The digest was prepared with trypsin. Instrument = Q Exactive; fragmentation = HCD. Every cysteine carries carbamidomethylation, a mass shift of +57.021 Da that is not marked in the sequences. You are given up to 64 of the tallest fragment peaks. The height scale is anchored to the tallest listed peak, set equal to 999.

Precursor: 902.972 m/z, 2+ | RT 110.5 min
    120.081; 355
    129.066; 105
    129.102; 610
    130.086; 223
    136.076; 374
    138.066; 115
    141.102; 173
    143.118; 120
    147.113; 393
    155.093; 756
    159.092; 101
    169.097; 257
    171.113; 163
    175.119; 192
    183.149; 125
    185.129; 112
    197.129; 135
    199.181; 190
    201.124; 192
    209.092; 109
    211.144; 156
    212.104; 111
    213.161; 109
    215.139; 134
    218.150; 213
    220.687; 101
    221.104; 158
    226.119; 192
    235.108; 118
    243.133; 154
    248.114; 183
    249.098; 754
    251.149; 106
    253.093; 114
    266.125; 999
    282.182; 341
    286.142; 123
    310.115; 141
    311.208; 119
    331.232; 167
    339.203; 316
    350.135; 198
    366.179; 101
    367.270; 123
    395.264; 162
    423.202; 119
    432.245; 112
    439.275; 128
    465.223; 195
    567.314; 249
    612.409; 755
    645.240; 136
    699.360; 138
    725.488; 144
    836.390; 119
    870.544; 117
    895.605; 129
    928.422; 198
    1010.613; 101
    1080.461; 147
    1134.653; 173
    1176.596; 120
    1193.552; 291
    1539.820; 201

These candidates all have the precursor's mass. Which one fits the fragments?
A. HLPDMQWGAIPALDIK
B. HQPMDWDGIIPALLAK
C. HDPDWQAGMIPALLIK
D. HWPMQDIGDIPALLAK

Answer B: HQPMDWDGIIPALLAK. Series b and y, matched ions: 2 for A, 11 for B, 2 for C and 8 for D.

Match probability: 0.99
Annotation: 129.102 y1-H2O | 130.086 y1-NH3 | 147.113 y1 | 159.092 Imm-W | 201.124 y2-NH3 | 218.150 y2 | 248.114 b2-H2O | 249.098 b2-NH3 | 266.125 b2 | 282.182 int. IPA | 286.142 int. DGI | 331.232 y3 | 395.264 int. IIPA | 612.409 y6 | 725.488 y7 | 895.605 y9 | 1010.613 y10 | 1080.461 b9 | 1193.552 b10 | 1539.820 y14